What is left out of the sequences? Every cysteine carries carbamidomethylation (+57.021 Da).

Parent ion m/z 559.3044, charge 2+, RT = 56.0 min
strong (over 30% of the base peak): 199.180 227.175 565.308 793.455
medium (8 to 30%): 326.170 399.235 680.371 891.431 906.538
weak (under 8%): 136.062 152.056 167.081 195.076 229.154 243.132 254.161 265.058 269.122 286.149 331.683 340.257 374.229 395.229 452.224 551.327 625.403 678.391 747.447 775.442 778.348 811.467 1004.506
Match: LLLERPS[+79.9663]PI, probability 99%
Modified residues: phosphorylation on S7; Monoisotopic mass: 1116.5944 Da; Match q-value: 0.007; Source protein: RNA-binding protein 15 (RBM15, Q96T37); Protein positions: 694-702; Species: Homo sapiens; Measured neutral mass: 1116.594 Da; Specificity: one end was not made by the enzyme; Residues the ladder does not order: E4-R5, P6-S7, P8-I9
Peaks accounted for:
- 229.154: y2
- 778.348: y6
- 891.431: y7
- 1004.506: y8
- 227.175: b2
- 340.257: b3
- 625.403: b5
- 395.229: y4-H3PO4
- 551.327: y5-H3PO4
- 680.371: y6-H3PO4
- 793.455: y7-H3PO4
- 906.538: y8-H3PO4
- 199.180: a2
- 243.132: internal LE
- 254.161: internal RP
- 265.058: internal PS[+79.9663]
- 286.149: internal ER
- 399.235: internal LER

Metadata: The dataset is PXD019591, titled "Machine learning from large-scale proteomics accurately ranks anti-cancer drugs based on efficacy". Taxon: Homo sapiens. Experimental condition: material: cancer cell line. Digested with trypsin. Instrument: Q Exactive Plus.